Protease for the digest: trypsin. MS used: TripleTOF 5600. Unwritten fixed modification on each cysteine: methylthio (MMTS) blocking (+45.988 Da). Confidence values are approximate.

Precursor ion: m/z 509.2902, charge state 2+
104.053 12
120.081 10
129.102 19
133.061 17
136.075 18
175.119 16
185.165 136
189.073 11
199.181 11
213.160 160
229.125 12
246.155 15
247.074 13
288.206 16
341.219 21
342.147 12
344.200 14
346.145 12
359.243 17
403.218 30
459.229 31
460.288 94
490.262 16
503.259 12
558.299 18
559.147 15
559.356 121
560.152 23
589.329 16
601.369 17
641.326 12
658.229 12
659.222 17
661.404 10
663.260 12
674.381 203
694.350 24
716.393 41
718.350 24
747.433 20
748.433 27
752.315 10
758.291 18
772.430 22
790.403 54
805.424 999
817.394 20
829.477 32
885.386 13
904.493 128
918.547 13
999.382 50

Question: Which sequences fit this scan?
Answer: IVMDVTIAR
Posterior probability: 99%

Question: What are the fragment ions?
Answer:
- 805.424: y7
- 674.381: y6
- 213.160: b2
- 185.165: a2
- 904.493: y8
- 559.356: y5
- 460.288: y4
- 459.229: b4
- 403.218: y7^2
- 772.430: b7
- 558.299: b5
- 359.243: y3
- 175.119: y1
- 246.155: y2
- 344.200: b3
- 247.074: internal MD
- 346.145: internal VMD
- 104.053: imm(M)
- 641.326: b6-H2O

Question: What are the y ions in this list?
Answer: y1, y2, y3, y4, y5, y6, y7 and y8.

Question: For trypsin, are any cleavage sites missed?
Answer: The peptide contains none.